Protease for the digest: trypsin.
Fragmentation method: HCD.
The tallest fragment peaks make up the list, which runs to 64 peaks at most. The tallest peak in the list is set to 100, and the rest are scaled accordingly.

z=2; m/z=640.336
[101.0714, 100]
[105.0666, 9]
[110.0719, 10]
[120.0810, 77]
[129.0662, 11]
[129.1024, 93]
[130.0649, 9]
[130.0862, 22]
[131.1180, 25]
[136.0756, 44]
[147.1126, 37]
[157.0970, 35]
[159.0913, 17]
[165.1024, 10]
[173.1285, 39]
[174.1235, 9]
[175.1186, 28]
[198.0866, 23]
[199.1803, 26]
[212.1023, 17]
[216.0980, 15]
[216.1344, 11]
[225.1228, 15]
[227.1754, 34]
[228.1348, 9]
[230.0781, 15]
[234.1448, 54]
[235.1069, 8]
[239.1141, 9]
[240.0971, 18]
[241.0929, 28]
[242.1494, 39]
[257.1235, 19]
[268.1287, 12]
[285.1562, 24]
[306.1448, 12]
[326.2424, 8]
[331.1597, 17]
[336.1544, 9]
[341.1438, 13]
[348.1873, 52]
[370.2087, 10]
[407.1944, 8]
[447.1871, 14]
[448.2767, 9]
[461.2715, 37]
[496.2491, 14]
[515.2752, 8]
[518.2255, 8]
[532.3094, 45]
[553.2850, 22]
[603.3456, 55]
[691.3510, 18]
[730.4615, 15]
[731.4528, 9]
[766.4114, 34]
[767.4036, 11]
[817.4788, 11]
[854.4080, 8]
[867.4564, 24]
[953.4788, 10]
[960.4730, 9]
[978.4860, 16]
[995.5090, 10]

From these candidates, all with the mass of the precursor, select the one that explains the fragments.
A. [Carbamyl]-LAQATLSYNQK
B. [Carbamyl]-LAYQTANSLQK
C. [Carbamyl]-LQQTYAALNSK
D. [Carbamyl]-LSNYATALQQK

C fits best. The matched b and y ions number 3 for A, 4 for B, 11 for C and 2 for D.

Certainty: 0.99
Peak labels:
y1 147.1126
y2 234.1448
y3 348.1873
y4 461.2715
y5 532.3094
y6 603.3456
y7 766.4114
y8 867.4564
y9 995.5090
b1 157.0970
b2 285.1562
y1-NH3 130.0862
y2-H2O 216.1344
y3-NH3 331.1597
y9-NH3 978.4860
y10-H2O++ 553.2850
b2-NH3 268.1287
b4-H2O 496.2491
a1 129.1024
internal LN 228.1348
internal YA 235.1069
internal QQ 257.1235
internal YAA 306.1448
internal TYA 336.1544
internal AALN 370.2087
internal TYAA 407.1944
imm(Q) 101.0714
imm(Y) 136.0756